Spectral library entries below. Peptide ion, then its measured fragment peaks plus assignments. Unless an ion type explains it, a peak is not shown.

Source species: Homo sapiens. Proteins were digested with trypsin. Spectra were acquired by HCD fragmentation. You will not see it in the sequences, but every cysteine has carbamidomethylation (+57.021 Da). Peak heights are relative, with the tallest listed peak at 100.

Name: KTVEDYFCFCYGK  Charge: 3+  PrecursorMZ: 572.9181
120.081 100 Imm-F
129.102 12 y1-H2O
130.086 3 y1-NH3
133.043 19 Imm-C(cam)
136.075 33 Imm-Y
147.112 5 y1
173.128 4 internal TV-CO
186.123 1 y2-H2O
201.123 5 internal TV
204.134 15 y2
217.080 1 internal ED-CO
229.117 1 internal VE
245.077 1 internal ED
280.110 9 internal FC-CO
296.105 3 internal CY-CO
308.106 13 internal FC
324.100 2 internal CY
329.217 1 b3
337.650 1 y5++
344.143 1 internal VED
367.197 22 y3
381.122 4 internal CYG
409.156 1 y6-NH3++
417.665 6 y6++
445.191 1 internal TVED
458.261 5 b4
468.135 11 internal CFC
507.209 3 internal VEDY
510.199 1 y4-NH3
527.225 25 y4
555.277 7 b5-H2O
674.294 42 y5
708.356 3 a6
718.339 8 b6-H2O
736.349 41 b6
817.300 3 y6-NH3
834.324 40 y6
855.426 2 a7
865.404 1 b7-H2O
883.415 12 b7
981.388 7 y7
Confidence: 0.99

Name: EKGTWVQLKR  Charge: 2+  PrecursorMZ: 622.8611
159.092 6 Imm-W
175.119 36 y1
240.134 51 b2-H2O
258.146 5 b2
297.157 6 b3-H2O
303.214 10 y2
315.167 11 b3
398.204 9 b4-H2O
416.297 11 y3
465.780 2 y7++
494.288 13 y8++
544.357 31 y4
549.334 3 y9-H2O++
558.341 24 y9++
584.285 4 b5-H2O
613.854 100 parent-H2O++
643.425 34 y5
683.352 4 b6-H2O
829.506 41 y6
930.551 15 y7
970.555 7 y8-NH3
987.574 93 y8
1070.595 2 b9
Confidence: 0.99